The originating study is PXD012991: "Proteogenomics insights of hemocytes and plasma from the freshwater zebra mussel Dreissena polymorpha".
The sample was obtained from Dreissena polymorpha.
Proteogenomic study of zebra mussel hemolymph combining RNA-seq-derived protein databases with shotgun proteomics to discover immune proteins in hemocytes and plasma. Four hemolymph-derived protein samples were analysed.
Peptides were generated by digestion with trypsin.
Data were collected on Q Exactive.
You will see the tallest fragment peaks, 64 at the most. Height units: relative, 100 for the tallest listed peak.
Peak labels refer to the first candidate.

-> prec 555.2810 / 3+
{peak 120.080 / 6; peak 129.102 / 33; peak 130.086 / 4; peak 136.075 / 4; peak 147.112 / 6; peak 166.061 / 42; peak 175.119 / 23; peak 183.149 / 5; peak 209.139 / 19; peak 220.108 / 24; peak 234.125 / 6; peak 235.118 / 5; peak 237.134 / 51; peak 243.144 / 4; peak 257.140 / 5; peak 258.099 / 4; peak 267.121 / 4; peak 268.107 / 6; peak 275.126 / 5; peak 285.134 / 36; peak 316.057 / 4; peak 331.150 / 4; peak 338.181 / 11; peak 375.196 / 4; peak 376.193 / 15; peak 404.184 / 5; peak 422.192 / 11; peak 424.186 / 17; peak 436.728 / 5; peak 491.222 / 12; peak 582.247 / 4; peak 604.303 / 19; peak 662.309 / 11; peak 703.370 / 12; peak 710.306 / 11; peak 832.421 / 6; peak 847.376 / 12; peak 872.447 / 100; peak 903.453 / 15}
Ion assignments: {"175.12": "y1", "376.19": "y3", "491.22": "y4", "604.30": "y5", "703.37": "y6", "903.45": "y8", "285.13": "b2", "422.19": "b3", "832.42": "b7", "267.12": "b2-18", "404.18": "b3-18", "257.14": "a2", "120.08": "imm. F"}
Proposed peptide: FHHPNKAEVIDNSR (prob. 0.99)
Mods: none | Formula: C72H110N24O22 | Theoretical neutral mass: 1662.8227 Da | Explained intensity: 30% | Bonds covered: 9 of 13 | Protein: Protein arginine N-methyltransferase 5 (DPMN_126207, A0A9D4H2X1) | Order taken from the database: F1-H2, P4-K6, N12-S13